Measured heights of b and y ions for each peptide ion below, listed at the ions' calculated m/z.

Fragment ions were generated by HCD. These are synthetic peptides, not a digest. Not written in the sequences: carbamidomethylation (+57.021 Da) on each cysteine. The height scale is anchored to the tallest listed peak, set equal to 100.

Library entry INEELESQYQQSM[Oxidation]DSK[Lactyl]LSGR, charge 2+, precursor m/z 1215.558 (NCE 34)
175.119 29 y1
228.134 43 b2
232.140 43 y2
319.172 100 y3
357.177 40 b3
432.257 67 y4
486.219 81 b4
632.373 25 y5
719.405 84 y6
728.346 10 b6
834.432 30 y7
943.437 9 b8
981.467 12 y8
1068.499 49 y9
1196.558 25 y10
1324.616 24 y11
1487.679 26 y12

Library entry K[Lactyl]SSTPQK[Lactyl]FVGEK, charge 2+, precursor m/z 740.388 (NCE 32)
147.113 25 y1
276.155 5 y2
288.155 73 b2
333.177 37 y3
351.177 1 b6++
375.187 30 b3
390.219 1 y6++
432.245 15 y4
451.235 1 b7++
476.235 10 b4
502.774 22 y8++
574.303 2 b9++
579.314 33 y5
701.346 3 b6
779.430 17 y6
901.463 2 b7
907.488 4 y7
1004.541 100 y8
1048.531 1 b8
1105.589 22 y9
1147.599 1 b9
1192.621 37 y10
1204.621 1 b10
1279.653 22 y11
1333.663 1 b11

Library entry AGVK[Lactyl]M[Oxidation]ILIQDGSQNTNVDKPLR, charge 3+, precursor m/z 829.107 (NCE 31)
129.066 19 b2
175.119 100 y1
228.134 21 b3
257.179 5 y4++
288.203 74 y2
385.256 52 y3
401.231 14 b7++
428.250 37 b4
471.772 1 y8++
513.351 72 y4
528.793 18 y9++
575.286 24 b5
592.823 4 y10++
628.378 24 y5
636.339 16 y11++
651.342 2 b12++
664.849 26 y12++
688.370 23 b6
722.363 43 y13++
727.446 11 y6
786.392 97 y14++
801.454 23 b7
841.489 20 y7
842.934 53 y15++
899.476 44 y16++
914.538 15 b8
929.472 5 b17++
942.537 19 y8
956.018 63 y17++
1029.536 36 y18++
1042.597 4 b9
1056.580 37 y9
1099.560 5 b20++
1328.692 12 y12
1443.719 16 y13
1684.861 2 y15

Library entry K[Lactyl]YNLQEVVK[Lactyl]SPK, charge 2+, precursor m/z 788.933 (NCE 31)
147.113 57 y1
244.166 81 y2
331.198 80 y3
364.187 78 b2
474.245 6 b7++
478.230 100 b3
531.314 43 y4
591.314 41 b4
630.382 38 y5
729.451 16 y6
848.415 1 b6
858.493 35 y7
986.552 54 y8
1046.552 1 b8
1099.636 21 y9
1213.679 75 y10
1376.742 24 y11

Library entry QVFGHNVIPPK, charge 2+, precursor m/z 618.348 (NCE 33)
147.113 8 y1
228.134 10 b2
244.166 36 y2
341.218 100 y3
454.302 3 y4
504.785 4 y9++
683.326 4 b6
782.394 11 b7
804.473 2 y7
895.478 13 b8
1008.562 9 y9

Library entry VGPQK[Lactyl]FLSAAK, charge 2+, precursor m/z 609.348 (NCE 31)
147.113 54 y1
157.097 20 b2
218.150 17 y2
254.150 9 b3
289.187 7 y3
376.219 37 y4
382.208 5 b4
418.747 1 y7++
482.777 4 y8++
489.303 8 y5
500.777 1 b9++
531.303 100 y9++
559.814 54 y10++
636.372 32 y6
729.393 1 b6
836.488 33 y7
842.477 2 b7
929.509 3 b8
964.546 14 y8
1061.599 11 y9
1071.583 2 b10
1118.620 9 y10

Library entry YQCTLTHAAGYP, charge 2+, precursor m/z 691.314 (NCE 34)
116.071 100 y1
279.134 11 y2
292.129 50 b2
452.160 10 b3
452.703 7 b7++
488.221 4 b8++
523.740 2 b9++
552.251 2 b10++
553.208 2 b4
615.289 5 y6
666.292 6 b5
716.336 3 y7
767.339 4 b6
904.398 12 b7
975.435 44 b8
1046.472 14 b9
1090.499 7 y10
1103.494 43 b10
1266.557 12 b11

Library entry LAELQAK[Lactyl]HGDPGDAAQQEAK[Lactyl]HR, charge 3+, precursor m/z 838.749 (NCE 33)
175.119 41 y1
185.128 65 b2
292.169 4 y4++
312.178 36 y2
314.171 67 b3
356.690 2 y5++
420.720 6 y6++
427.255 9 b4
484.749 4 y7++
512.294 28 y3
520.268 13 y8++
555.314 7 b5
555.786 13 y9++
568.291 7 b10++
583.331 54 y4
613.300 4 y10++
626.351 8 b6
641.810 5 y11++
690.337 85 y12++
702.841 14 b13++
712.374 76 y5
738.360 9 b14++
747.850 3 y13++
773.878 5 b15++
776.361 11 y14++
826.467 7 b7
840.432 100 y6
844.890 53 y15++
944.948 23 y16++
963.526 12 b8
968.491 66 y7
980.467 26 y17++
1020.547 5 b9
1039.528 42 y8
1044.496 12 y18++
1101.038 11 y19++
1102.035 10 b20++
1110.565 33 y9
1135.574 85 b10
1165.560 14 y20++
1201.078 8 y21++
1225.592 9 y10
1282.613 7 y11
1289.648 5 b12
1379.666 76 y12
1404.675 16 b13
1475.713 12 b14
1494.693 4 y13
1546.750 14 b15
1551.715 14 y14
1674.808 6 b16
1688.774 3 y15

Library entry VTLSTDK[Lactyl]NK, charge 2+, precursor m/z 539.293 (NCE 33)
147.113 6 y1
201.123 41 b2
261.156 14 y2
314.207 2 b3
339.177 1 y5++
382.693 1 y6++
401.239 3 b4
439.235 1 y7++
461.272 21 y3
576.299 15 y4
617.314 3 b6
677.346 35 y5
764.378 100 y6
877.463 76 y7
978.510 32 y8